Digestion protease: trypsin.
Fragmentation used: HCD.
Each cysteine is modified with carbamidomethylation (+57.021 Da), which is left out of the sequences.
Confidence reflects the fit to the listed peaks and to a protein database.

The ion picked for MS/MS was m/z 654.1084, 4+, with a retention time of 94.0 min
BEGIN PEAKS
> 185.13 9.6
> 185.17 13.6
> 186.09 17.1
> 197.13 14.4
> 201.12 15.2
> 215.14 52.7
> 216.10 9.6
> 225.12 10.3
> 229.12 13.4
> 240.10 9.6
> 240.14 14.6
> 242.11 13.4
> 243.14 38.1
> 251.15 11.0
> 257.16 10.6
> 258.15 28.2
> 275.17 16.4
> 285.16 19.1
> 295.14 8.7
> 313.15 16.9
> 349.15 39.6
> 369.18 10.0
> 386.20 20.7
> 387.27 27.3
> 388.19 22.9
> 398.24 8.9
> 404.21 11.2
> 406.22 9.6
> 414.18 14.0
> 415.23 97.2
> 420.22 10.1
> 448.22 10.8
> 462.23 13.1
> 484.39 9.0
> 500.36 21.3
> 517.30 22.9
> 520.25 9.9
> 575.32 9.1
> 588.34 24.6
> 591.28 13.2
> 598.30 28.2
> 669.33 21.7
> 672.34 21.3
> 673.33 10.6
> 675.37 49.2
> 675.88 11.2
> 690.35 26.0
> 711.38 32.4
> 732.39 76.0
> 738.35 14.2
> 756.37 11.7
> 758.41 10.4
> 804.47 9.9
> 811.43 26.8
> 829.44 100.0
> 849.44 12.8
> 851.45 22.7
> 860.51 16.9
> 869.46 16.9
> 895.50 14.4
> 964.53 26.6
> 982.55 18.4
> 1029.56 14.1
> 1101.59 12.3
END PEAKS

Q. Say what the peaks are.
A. 275.17 (y2 +QK), 404.21 (y3 +E), 517.30 (y4 +I), 588.34 (y5 +A), 675.37 (y6 +S), 732.39 (y7 +G), 829.44 (y8 +P), 415.23 (y8^2), 1029.56 (y10 +SL), 675.88 (y13^2 +HLA), 849.44 (y16^2 +AFE), 243.14 (b2 +EL), 591.28 (b5 +YGQ), 690.35 (b6 +V), 257.16 (y2-18), 258.15 (y2-17), 386.20 (y3-18), 811.43 (y8-18), 406.22 (y8-18^2), 225.12 (b2-18), 388.19 (b3-18), 672.34 (b6-18), 673.33 (b6-17), 215.14 (a2), 185.13 (IA internal), 186.09 (GQ internal), 201.12 (SL internal), 216.10 (GSA internal), 242.11 (PGS internal), 251.15 (HL internal), 285.16 (GQV internal), 313.15 (PGSA internal), 349.15 (YGQ internal), 398.24 (GQVI internal), 414.18 (FEH internal), 448.22 (YGQV internal), 462.23 (LYGQ internal)

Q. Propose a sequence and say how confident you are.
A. ELYGQVIIAFEHLASLPGSAIEQK, confident, 99%

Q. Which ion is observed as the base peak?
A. Ion: y8. m/z: 829.44. Corresponds to the last 8 residues (PGSAIEQK), charge 1+.

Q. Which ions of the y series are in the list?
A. y2, y3, y4, y5, y6, y7, y8, y10, y13 and y16.